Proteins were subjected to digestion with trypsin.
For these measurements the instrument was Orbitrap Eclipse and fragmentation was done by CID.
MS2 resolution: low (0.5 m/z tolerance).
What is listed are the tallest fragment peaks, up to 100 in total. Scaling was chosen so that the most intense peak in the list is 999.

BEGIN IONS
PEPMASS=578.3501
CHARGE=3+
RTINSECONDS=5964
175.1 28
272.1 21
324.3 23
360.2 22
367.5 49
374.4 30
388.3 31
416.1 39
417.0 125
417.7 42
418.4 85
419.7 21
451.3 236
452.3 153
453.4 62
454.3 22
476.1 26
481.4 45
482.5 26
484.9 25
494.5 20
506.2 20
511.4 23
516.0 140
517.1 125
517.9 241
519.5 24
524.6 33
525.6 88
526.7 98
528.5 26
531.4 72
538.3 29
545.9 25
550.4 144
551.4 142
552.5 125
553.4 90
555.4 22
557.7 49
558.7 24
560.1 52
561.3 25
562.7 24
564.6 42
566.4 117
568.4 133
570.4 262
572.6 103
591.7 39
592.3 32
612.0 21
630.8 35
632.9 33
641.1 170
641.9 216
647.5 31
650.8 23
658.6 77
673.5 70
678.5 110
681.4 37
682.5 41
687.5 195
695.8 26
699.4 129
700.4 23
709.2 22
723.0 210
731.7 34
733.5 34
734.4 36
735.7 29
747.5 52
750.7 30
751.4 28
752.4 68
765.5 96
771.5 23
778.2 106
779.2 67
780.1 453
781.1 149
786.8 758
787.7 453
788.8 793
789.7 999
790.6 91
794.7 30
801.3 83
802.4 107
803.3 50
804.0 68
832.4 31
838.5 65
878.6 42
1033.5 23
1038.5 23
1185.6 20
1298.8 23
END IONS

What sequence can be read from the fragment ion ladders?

Given a precursor m/z of 578.3501 and a charge of 3+, the neutral mass equals 1732.028 Da.

y fragments, read from the C-terminus, starting with one water and one proton (19.018):
y1 175.1: +156.1 = R
y3 360.2: +185.1 = a mass that would fit A + N, or G + Q
y5 570.4: +210.2 = a mass that would fit L/I + P
y6 699.4: +129.0 = E
From the last y ion to the whole peptide (MH+): 1033.6 = an open gap

From the N-terminus, the b series, with one proton (1.007) as its origin:
b1 418.4: +417.4 = L/I with the terminal +304.21
b2 531.4: +113.0 = L/I
b3 678.5: +147.1 = F
b4 765.5: +87.0 = S
b5 878.6: +113.1 = L/I

Across the two ladders, b 878.6 to the complement of y 699.4: 156.0 = R

These singly charged ions give only part of the sequence: [+304.2071]-LLFSLRE[210.2][185.1]R. Read L as L or I.

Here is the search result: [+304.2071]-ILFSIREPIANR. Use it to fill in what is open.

Gap 210.2 -> PI (210.137)
Gap 185.1 -> AN (185.080)
Peptide mass: 1732.032 Da (calculated).

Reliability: firm, 99%
Peak labels: b11++ at 780.1 | y5+ at 570.4 | b6++ at 517.9 | b10++ at 723.0 | b9++ at 687.5 | y6+ at 699.4 | b3+ at 678.5 | parent-H2O+++ at 572.6 | b4+ at 765.5 | b1+ at 418.4 | y11++ at 658.6 | b2+ at 531.4 | b4-H2O+ at 747.5 | b5+ at 878.6 | y1+ at 175.1 | y9++ at 528.5 | y8++ at 484.9 | y6+ isotope at 700.4 | y3+ at 360.2